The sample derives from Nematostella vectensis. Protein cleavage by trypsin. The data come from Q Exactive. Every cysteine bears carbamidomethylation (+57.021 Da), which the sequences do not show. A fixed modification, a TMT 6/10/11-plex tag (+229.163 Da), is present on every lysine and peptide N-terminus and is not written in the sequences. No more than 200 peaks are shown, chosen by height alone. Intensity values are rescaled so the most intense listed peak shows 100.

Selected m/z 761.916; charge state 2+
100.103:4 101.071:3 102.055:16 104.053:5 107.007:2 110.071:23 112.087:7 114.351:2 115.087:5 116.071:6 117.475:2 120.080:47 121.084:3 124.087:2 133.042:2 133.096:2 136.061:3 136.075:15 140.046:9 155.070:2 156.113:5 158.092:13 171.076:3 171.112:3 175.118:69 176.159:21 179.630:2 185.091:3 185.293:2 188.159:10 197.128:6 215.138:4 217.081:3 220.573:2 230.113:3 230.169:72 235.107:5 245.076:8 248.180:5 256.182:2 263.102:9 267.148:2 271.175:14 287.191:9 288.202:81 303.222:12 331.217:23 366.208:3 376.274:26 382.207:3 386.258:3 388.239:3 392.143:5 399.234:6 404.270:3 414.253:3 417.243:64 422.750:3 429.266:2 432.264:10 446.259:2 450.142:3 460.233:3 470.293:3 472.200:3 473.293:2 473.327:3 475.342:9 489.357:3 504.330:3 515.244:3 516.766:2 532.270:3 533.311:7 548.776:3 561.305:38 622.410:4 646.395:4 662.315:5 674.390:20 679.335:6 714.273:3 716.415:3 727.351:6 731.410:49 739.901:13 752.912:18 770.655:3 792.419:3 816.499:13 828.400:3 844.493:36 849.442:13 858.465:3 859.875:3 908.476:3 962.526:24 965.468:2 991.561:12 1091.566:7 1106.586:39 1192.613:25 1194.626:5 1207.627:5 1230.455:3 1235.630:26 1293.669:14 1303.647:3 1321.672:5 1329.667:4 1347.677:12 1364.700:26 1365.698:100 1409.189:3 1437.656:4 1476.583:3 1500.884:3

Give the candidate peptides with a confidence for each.
TTELGIFDELR - 0.99

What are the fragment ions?
288.202 y2, 230.169 whole tag, 175.118 y1, 417.243 y3, 731.410 b5, 120.080 imm F, 1106.586 b8, 561.305 b3, 844.493 b6, 1235.630 b9, 1192.613 y10, 962.526 y8, 331.217 b1, 674.390 b4, 752.912 prec-18(2+), 102.055 imm E, 271.175 y2-17, 849.442 y7, 158.092 y1-17, 816.499 a6, 303.222 a1, 991.561 b7, 432.264 b2, 263.102 FD internal, 245.076 DE internal, 112.087 imm R-17, 533.311 a3, 1091.566 y9, 679.335 y5, 399.234 y3-18, 392.143 FDE internal, 1207.627 a9, 235.107 FD-28 internal, 662.315 y5-17, 646.395 a4, 414.253 b2-18, 532.270 y4, 121.084 imm F iso1, 171.112 LG internal, 792.419 y6, 515.244 y4-17, 217.081 DE-28 internal, 404.270 a2

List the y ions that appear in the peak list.
y1, y2, y3, y4, y5, y6, y7, y8, y9 and y10.

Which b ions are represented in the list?
b1, b2, b3, b4, b5, b6, b7, b8 and b9.

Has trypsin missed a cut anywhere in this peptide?
No, none.